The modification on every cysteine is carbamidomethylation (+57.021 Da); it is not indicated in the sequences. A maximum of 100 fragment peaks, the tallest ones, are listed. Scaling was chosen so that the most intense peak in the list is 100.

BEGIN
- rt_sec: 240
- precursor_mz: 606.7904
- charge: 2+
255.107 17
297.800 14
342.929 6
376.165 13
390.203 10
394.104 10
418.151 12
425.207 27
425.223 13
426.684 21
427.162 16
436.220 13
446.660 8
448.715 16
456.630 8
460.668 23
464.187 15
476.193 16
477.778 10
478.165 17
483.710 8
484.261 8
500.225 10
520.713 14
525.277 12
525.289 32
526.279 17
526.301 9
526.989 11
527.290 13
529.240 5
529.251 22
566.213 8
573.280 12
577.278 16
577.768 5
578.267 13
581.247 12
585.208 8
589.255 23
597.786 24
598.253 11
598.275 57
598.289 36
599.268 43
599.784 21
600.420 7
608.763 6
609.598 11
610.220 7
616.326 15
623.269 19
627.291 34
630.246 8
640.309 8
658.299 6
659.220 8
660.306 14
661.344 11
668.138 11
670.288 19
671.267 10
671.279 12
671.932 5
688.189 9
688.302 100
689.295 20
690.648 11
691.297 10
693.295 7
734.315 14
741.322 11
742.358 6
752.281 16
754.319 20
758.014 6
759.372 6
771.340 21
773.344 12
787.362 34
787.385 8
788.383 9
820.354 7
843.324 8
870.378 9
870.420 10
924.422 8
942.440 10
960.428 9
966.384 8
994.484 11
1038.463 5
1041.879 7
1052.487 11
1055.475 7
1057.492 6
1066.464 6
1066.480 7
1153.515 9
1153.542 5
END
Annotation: b(4)-NH3 at 425.207; y(8)²⁺ at 500.225; y(4) at 525.289; b(5) at 573.280; precursor-H2O²⁺ at 597.786; precursor-NH3²⁺ at 598.289; y(5) at 640.309; a(6) at 660.306; b(6)-H2O at 670.288; b(6)-NH3 at 671.279; b(6) at 688.302; y(6)-NH3 at 754.319; a(7) at 759.372; y(6) at 771.340; b(7) at 787.385; y(7) at 870.420; b(8) at 924.422; b(9) at 1038.463
Best hit: RGEVMDVHNR (firm, 99%)
PTMs: none
Calculated mass: 1211.5829 Da
Precursor mass error: -13.8 ppm
Share of listed intensity explained: 26%
Measured neutral mass: 1211.566 Da
Order not fixed by the main ion series: R1-G2

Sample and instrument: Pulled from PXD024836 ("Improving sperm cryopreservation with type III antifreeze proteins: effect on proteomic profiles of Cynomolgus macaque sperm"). Recorded for this sample: organism: Macaca fascicularis; material: sperm. Digested with trypsin. Mass spectrometer used: timsTOF Pro.